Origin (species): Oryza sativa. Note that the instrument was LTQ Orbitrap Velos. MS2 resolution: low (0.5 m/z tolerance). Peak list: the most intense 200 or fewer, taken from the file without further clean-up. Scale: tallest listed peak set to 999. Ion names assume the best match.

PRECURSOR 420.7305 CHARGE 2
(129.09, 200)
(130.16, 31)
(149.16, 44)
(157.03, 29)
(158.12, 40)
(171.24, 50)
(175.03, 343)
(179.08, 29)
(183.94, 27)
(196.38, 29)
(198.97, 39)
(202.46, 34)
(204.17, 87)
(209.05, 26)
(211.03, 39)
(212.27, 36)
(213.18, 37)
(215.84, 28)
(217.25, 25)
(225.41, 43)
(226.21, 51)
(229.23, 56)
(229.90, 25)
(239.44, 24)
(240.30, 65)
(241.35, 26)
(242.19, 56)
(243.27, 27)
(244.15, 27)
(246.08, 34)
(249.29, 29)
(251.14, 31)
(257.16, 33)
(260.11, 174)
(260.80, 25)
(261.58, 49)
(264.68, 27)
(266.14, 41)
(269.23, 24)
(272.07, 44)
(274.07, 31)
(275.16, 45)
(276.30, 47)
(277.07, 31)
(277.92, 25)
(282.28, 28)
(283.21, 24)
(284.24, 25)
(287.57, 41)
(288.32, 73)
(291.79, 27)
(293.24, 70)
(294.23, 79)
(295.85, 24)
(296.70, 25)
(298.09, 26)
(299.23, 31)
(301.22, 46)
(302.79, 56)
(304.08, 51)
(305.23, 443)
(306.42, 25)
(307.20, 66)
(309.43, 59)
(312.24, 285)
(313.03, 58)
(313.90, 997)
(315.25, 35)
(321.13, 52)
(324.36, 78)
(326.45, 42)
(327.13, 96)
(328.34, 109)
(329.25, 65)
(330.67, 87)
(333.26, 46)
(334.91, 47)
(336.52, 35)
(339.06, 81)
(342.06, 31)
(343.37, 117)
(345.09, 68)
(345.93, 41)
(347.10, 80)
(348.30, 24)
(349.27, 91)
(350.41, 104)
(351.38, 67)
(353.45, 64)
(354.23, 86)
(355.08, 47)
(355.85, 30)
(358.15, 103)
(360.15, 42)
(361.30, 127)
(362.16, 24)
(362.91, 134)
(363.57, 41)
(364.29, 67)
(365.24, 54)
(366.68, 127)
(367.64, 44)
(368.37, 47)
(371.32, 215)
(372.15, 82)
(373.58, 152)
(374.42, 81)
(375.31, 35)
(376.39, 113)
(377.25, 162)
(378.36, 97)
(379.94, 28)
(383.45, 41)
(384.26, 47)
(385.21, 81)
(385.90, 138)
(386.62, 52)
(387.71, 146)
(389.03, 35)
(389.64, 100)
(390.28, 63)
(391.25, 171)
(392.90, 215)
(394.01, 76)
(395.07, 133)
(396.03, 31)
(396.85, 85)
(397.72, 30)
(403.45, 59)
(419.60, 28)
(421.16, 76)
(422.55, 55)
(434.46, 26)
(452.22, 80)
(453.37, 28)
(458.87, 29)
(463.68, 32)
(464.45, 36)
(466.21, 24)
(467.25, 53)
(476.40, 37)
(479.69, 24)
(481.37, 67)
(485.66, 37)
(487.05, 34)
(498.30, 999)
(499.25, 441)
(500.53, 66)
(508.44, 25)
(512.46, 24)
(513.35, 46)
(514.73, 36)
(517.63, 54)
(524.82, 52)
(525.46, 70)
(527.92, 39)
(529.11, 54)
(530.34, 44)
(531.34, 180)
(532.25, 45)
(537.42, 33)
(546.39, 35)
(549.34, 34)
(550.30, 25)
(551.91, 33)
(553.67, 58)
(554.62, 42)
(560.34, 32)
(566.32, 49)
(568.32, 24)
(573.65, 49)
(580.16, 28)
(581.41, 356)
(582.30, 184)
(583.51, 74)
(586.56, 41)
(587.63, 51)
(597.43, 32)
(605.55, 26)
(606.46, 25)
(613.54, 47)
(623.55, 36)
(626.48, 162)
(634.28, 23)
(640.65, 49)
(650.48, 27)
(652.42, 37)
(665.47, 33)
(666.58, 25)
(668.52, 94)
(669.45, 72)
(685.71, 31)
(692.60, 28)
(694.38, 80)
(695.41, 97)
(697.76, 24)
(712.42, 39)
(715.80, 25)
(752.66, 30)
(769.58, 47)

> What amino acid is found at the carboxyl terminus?
K, that is, lysine.

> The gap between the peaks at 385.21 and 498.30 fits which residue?
The observed gap, 113.09, agrees with the residue mass of leucine or isoleucine (L/I), 113.08.

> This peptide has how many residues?
7 residues in total.

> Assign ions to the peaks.
313.90 is y5++, 328.34 is y2, 343.37 is b3, 385.21 is y3, 498.30 is y4, 499.25 is y4 M+1, 626.48 is y5

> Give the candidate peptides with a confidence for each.
LTKIGT[Phospho]K, 90%

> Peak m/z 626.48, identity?
The m/z 626.48 peak is y5, meaning the last 5 residues (KIGTK), charge 1+.